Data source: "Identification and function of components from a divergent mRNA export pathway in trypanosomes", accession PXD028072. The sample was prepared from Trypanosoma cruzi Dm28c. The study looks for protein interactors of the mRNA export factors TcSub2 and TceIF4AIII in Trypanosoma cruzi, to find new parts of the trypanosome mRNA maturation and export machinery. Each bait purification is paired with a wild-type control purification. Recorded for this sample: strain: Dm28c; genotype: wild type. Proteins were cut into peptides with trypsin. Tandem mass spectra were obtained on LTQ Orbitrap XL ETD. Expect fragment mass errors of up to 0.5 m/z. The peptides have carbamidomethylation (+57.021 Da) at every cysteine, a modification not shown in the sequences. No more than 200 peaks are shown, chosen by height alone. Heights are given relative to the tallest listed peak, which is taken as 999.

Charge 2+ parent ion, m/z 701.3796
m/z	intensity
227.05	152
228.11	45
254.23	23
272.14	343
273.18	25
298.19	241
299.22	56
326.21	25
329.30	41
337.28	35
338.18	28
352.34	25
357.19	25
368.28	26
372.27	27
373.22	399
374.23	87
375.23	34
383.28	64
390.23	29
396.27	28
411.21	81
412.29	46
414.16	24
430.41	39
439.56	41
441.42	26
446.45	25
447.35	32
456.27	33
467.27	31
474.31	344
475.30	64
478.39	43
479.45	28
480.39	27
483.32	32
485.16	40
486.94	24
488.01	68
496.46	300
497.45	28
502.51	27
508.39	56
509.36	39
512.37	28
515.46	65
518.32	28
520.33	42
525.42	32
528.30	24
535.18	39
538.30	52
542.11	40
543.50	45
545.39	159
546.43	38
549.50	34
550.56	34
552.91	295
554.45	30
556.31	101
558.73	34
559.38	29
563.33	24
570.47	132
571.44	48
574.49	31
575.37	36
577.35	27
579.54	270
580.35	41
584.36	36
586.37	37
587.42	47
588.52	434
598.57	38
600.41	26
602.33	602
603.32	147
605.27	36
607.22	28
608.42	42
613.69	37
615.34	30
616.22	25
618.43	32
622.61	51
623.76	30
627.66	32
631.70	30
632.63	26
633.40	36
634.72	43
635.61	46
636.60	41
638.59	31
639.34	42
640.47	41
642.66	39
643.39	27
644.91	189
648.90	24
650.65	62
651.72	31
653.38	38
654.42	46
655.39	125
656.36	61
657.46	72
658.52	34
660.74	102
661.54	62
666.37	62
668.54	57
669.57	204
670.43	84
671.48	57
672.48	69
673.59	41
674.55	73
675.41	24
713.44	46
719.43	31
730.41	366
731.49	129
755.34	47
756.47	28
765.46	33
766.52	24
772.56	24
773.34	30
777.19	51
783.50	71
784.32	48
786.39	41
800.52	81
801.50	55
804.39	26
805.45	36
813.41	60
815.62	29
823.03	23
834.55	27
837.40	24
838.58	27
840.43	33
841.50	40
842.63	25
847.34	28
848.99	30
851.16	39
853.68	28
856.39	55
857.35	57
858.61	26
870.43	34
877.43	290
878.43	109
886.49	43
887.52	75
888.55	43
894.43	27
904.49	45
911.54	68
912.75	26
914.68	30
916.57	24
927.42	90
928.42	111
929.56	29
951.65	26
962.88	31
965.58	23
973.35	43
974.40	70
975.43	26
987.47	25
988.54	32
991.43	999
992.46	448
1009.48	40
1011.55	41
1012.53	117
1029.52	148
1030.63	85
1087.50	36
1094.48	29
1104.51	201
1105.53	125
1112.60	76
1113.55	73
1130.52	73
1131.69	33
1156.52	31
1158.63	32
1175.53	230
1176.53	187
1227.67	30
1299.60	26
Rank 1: ILAINM(+15.99)QGATTPR, probability 0.99
Modified residues: oxidation on M6 | Chemical formula: C59H104N18O19S | Monoisotopic mass: 1400.7446 Da | Error: +0.0 ppm | Bonds covered: 12 of 12 | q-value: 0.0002 | Species: Trypanosoma cruzi | Observed mass: 1400.745 Da | Order not shown by the fragments: none
Labelled peaks:
991.43 → y9+
602.33 → y6+
992.46 → y9+ isotope
588.52 → y11++
373.22 → y3+
730.41 → y7+
474.31 → y4+
272.14 → y2+
496.46 → y9++
552.91 → y10++
877.43 → y8+
298.19 → b3+
1175.53 → y11+
1104.51 → y10+
644.91 → y12++
1176.53 → y11+ isotope
545.39 → y5+
227.05 → b2+
1029.52 → b10+
603.32 → y6+ isotope
731.49 → y7+ isotope
655.39 → b6-NH3+
1105.53 → y10+ isotope
1012.53 → b10-NH3+
928.42 → b9+
878.43 → y8+ isotope
374.23 → y3+ isotope
1030.63 → b10+ isotope
411.21 → b4+
800.52 → b7+
1112.60 → b11-H2O+
1130.52 → b11+
475.30 → y4+ isotope
383.28 → a4+
656.36 → b6-NH3+ isotope
857.35 → b8+
1011.55 → b10-H2O+
546.43 → y5+ isotope
840.43 → b8-NH3+
1131.69 → b11+ isotope
525.42 → b5+
1227.67 → b12+
929.56 → b9+ isotope